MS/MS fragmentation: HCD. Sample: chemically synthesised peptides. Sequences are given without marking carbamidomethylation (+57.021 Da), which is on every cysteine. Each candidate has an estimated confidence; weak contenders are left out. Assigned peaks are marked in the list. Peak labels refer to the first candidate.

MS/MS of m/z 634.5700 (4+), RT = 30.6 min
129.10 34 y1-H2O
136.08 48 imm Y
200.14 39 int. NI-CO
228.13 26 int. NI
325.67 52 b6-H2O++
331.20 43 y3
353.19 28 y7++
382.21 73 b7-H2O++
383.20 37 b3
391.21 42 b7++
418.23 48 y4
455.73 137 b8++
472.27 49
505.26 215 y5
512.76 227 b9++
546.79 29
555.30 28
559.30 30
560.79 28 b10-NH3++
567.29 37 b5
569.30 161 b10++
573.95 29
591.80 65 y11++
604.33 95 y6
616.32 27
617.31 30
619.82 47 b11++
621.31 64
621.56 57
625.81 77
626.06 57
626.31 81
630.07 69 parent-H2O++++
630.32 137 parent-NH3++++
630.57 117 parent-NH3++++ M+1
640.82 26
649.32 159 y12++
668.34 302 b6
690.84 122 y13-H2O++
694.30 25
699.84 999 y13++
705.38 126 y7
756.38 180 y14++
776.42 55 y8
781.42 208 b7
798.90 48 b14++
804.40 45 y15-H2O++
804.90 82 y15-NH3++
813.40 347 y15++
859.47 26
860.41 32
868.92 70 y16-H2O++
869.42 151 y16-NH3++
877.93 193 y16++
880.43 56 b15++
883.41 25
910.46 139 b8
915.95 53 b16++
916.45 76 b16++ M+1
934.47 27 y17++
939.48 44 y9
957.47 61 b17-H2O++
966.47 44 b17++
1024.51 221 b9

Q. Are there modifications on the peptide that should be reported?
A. No, nothing to report.

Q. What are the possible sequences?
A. RPEPSTLENITDDKYATVSSPSK (prob. 99%)